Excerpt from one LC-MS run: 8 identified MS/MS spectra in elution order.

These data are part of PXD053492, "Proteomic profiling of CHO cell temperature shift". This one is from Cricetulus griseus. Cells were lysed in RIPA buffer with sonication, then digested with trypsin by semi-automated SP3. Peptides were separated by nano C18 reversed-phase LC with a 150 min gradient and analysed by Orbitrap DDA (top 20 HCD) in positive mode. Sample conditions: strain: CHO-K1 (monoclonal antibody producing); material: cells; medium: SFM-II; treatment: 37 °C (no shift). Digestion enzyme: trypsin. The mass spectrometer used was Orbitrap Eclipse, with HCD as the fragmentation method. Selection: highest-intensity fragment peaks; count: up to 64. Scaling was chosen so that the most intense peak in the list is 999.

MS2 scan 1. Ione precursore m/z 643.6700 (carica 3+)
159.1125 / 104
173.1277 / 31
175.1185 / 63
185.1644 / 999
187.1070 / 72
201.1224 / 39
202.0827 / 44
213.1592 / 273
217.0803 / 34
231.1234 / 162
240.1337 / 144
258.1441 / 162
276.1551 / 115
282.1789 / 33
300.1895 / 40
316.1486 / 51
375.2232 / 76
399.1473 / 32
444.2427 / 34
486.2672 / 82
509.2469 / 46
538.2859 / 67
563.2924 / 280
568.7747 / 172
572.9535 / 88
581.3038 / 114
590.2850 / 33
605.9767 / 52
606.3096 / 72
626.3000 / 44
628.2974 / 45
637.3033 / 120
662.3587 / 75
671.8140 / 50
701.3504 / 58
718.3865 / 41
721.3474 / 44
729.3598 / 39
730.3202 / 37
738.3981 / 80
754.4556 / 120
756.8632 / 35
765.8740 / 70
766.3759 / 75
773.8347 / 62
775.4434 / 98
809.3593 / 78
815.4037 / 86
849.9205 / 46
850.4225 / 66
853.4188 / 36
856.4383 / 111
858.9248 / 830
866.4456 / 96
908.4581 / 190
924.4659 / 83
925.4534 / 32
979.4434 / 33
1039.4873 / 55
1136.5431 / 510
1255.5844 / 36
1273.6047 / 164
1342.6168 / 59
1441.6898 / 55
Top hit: IVSVEKHPDADSLYVEK
Assignment confidence: firm, 99%
Peak annotations:
159.11 internal VS-CO
173.13 internal SL-CO
185.16 a2+
187.11 internal VS
201.12 internal SL
213.16 b2+
258.14 y2-H2O+
276.16 y2+
282.18 b3-H2O+
300.19 b3+
316.15 internal SVE
375.22 y3+
399.15 internal PDAD
444.24 internal SVEK
538.29 y4+
568.77 y10++
572.95 y15+++
605.98 y16+++
606.31 y16+++ 13C
628.30 y11-H2O++
637.30 y11++
701.35 y12++
738.40 y6+
756.86 y13-H2O++
765.87 y13++
766.38 y13++ 13C
775.44 b7-H2O+
815.40 y14++
849.92 y15-H2O++
850.42 y15-H2O++ 13C
853.42 y7+
858.92 y15++
908.46 y16++
924.47 y8+
1039.49 y9+
1136.54 y10+
1255.58 y11-H2O+
1273.60 y11+

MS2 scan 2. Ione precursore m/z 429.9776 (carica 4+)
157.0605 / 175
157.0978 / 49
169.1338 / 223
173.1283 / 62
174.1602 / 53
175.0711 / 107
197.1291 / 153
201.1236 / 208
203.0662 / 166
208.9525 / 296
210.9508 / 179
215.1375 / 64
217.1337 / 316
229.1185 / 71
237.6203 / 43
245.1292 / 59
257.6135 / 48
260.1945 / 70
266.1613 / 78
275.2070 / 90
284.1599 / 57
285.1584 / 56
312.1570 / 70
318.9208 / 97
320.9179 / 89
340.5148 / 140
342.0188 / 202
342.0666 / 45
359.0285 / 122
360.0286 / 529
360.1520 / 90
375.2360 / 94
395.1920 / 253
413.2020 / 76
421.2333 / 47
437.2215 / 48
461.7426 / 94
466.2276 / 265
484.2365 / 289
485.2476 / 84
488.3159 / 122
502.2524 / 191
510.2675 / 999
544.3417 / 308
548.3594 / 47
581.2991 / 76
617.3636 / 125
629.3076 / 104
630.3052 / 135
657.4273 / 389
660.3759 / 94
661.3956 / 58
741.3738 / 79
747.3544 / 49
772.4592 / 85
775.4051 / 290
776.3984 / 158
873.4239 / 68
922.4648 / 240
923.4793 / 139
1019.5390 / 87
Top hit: ETVTAPVPFDFTHKK
Assignment confidence: good, 90%
Peak annotations:
275.21 y2+
312.16 b3-H2O+
340.51 y8+++
360.15 internal PFD
413.20 b4-H2O+
461.74 y7++
484.24 b5-H2O+
502.25 b5+
510.27 y8++
581.30 b6-H2O+
660.38 y5+
775.41 y6+
922.46 y7+
1019.54 y8+

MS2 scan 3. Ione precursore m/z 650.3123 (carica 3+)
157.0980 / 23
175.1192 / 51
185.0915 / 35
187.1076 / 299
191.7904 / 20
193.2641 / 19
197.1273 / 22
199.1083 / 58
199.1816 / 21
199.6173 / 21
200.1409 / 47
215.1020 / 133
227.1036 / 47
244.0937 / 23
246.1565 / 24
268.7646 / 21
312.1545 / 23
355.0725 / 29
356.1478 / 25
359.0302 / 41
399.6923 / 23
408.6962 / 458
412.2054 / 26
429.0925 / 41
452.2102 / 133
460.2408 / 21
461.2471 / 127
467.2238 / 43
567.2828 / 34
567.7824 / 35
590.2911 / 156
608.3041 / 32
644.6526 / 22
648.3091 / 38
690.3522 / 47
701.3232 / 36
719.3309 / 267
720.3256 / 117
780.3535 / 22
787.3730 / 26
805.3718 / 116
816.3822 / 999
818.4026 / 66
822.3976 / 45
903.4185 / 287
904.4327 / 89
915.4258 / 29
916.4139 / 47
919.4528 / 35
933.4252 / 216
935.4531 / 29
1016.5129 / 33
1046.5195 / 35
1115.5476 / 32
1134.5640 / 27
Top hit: DVAKEFDQLSPEESQAR
Assignment confidence: firm, 99%
Peak annotations:
157.10 internal SP-CO
175.12 y1+
185.09 internal SP
187.11 a2+
199.11 b4-NH3++
200.14 internal AK
215.10 b2+
227.10 internal PE
244.09 internal DQ
246.16 y2+
356.15 internal PEE
399.69 y7-H2O++
408.70 y7++
452.21 y8++
461.25 y4+
467.22 b8++
567.28 b10++
567.78 b10++ 13C
590.29 y5+
690.35 b6+
701.32 y6-H2O+
719.33 y6+
787.37 b7-H2O+
805.37 b7+
816.38 y7+
903.42 y8+
915.43 b8-H2O+
916.41 b8-NH3+
933.43 b8+
1016.51 y9+
1046.52 b9+
1115.55 b10-H2O+

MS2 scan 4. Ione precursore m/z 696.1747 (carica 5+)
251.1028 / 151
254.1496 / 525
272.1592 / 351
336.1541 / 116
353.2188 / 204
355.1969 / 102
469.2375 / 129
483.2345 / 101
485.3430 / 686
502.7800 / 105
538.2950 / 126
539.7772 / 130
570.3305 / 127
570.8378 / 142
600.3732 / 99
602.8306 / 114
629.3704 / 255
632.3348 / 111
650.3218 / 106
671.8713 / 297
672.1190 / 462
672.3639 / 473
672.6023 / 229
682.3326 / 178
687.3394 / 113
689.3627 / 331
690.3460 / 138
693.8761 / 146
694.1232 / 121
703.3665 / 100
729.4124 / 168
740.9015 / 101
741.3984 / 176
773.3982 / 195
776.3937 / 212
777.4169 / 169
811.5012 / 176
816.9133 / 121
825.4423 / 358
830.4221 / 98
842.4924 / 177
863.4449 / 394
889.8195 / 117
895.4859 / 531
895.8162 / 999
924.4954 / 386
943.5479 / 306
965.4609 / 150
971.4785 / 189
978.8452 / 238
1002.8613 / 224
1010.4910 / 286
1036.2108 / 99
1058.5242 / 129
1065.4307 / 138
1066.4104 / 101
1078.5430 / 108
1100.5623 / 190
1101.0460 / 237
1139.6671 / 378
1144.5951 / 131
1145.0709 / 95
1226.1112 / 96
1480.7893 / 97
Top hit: GITVTAYSPLGSPNRPWAKPEDPSLLEDPKIK
Assignment confidence: good, 90%
Peak annotations:
254.15 b3-H2O+
272.16 b3+
336.15 internal TAY
353.22 b4-H2O+
355.20 internal KPE
485.34 y4+
570.33 y10++
600.37 y5+
729.41 y6+
740.90 y13++
741.40 y13++ 13C
777.42 y20+++
825.44 y22+++
842.49 y7+
895.49 y24+++
895.82 y24+++ 13C
924.50 y25+++
978.85 y26+++
1036.21 y28+++
1139.67 y10+
1480.79 y13+

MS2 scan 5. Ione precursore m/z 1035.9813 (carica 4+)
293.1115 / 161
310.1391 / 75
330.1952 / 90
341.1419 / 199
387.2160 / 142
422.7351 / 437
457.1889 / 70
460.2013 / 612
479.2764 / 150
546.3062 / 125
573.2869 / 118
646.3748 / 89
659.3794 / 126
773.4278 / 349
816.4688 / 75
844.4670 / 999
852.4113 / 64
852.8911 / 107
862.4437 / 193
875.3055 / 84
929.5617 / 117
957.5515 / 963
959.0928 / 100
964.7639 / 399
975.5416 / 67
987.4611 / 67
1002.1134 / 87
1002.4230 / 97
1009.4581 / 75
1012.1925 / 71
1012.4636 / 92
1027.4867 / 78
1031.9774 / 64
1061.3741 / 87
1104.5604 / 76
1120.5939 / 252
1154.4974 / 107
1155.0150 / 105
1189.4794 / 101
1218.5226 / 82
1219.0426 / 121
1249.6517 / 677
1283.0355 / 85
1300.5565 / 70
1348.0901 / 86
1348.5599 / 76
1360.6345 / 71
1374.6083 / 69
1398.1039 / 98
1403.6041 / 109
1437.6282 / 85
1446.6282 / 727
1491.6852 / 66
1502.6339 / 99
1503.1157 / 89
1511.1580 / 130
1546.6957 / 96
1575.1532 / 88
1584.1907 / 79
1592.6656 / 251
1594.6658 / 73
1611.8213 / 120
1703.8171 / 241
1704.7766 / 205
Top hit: RFEIINAIYEPTEEEC[+57.0215]EWKPDEEEEISEELKEK
Assignment confidence: good, 90%
Peak annotations:
293.11 internal YE
330.20 b5++
387.22 b6++
422.74 b7++
457.19 internal EPTE
479.28 b8++
546.31 b4+
646.37 y5+
659.38 b5+
773.43 b6+
816.47 a7+
844.47 b7+
852.41 y14++
862.44 y7+
957.55 b8+
964.76 y23+++
975.54 y8+
1104.56 y9+
1120.59 b9+
1218.52 y19++
1249.65 b10+
1398.10 y22++
1437.63 y23-H2O++
1446.63 y23++
1491.69 y12+
1502.63 y24-NH3++
1511.16 y24++
1575.15 b25-NH3++
1584.19 y25-NH3++
1592.67 y25++
1703.82 y14+

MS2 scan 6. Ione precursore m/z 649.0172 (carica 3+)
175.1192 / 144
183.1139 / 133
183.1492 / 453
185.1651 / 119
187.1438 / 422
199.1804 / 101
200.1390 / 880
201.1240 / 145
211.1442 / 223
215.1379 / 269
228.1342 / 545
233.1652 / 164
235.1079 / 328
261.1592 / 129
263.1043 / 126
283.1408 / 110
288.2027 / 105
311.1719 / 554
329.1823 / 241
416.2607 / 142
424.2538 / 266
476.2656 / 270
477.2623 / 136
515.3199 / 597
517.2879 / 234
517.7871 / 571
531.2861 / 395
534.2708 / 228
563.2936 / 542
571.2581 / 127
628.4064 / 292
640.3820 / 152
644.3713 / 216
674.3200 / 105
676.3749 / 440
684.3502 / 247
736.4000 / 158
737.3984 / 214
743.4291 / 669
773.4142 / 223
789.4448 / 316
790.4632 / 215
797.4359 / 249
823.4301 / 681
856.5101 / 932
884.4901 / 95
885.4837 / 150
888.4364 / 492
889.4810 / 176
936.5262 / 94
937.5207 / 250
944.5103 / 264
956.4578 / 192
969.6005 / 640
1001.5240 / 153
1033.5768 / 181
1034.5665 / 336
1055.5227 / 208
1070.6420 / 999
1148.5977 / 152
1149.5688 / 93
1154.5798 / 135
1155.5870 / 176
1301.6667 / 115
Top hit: KNAPC[+57.0215]ILFIDEIDAIGR
Assignment confidence: good, 90%
Peak annotations:
175.12 y1+
416.26 y4+
531.29 y5+
571.26 b5+
644.37 y6+
684.35 b6+
773.41 y7+
797.44 b7+
888.44 y8+
944.51 b8+
1001.52 y9+
1148.60 y10+
1154.58 b10-H2O+
1155.59 b10-NH3+
1301.67 b11+

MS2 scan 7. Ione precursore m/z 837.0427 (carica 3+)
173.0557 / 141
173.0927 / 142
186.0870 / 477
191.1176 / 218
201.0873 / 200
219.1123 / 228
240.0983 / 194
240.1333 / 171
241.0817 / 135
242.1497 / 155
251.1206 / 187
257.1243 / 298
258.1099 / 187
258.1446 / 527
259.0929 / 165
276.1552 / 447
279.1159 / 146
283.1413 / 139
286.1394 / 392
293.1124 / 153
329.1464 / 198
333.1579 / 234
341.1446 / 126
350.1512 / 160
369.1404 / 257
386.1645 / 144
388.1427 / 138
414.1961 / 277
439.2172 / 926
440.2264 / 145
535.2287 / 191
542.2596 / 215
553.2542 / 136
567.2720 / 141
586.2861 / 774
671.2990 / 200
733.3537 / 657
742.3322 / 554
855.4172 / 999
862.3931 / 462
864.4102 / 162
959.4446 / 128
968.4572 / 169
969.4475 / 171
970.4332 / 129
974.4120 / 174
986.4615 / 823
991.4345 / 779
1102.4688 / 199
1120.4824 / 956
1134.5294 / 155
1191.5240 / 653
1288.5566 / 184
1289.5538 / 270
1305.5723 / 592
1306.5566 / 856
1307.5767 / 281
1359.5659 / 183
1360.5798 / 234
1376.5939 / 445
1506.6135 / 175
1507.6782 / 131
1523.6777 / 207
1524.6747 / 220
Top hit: DGLQQEALMFANAEEEFFYEK
Assignment confidence: firm, 99%
Peak annotations:
173.06 b2+
173.09 internal EA-CO
186.09 internal AN
191.12 internal FA-CO
201.09 internal EA
219.11 internal FA
240.10 internal QE-H2O
241.08 internal EE-H2O
242.15 internal LQ
251.12 internal MF-CO
257.12 internal QQ
258.11 internal QE
258.14 a3+
259.09 internal EE
276.16 y2+
279.12 internal MF
286.14 b3+
293.11 internal YE
329.15 internal QEA
333.16 internal FAN
350.15 internal MFA
386.16 internal QQE
414.20 b4+
439.22 y3+
542.26 b5+
586.29 y4+
671.30 b6+
733.35 y5+
742.33 b7+
855.42 b8+
862.39 y6+
968.46 b9-H2O+
969.45 b9-NH3+
974.41 y7-NH3+
986.46 b9+
991.43 y7+
1102.47 y8-H2O+
1120.48 y8+
1191.52 y9+
1288.56 y10-NH3+
1289.55 y10-NH3+ 13C
1305.57 y10+
1359.57 y11-NH3+
1360.58 y11-NH3+ 13C
1376.59 y11+
1506.61 y12-NH3+
1523.68 y12+
1524.67 y12+ 13C

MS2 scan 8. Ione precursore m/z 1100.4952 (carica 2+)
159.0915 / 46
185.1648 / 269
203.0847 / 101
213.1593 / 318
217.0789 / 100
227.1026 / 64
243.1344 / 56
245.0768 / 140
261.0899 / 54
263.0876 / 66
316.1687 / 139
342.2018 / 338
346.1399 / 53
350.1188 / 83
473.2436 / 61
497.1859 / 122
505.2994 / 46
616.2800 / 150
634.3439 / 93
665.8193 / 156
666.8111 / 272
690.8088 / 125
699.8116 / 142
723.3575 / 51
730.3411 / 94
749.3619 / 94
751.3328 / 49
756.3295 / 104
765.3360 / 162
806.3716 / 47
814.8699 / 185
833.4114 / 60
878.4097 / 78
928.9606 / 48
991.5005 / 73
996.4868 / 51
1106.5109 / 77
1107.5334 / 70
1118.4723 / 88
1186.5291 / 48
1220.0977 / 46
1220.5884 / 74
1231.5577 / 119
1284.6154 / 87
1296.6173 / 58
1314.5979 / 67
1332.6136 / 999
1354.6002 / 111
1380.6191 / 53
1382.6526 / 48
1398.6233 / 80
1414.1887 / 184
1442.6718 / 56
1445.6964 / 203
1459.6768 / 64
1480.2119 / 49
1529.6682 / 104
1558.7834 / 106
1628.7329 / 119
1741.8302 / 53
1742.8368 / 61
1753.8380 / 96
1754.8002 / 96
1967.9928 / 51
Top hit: LVESEC[+57.0215]SQANLVEMIFSED
Assignment confidence: good, 90%
Peak annotations:
185.16 a2+
213.16 b2+
245.08 y2-H2O+
263.09 y2+
342.20 b3+
350.12 y3+
473.24 internal LVEM
497.19 y4+
1118.47 b10+
1231.56 b11+
1459.68 b13+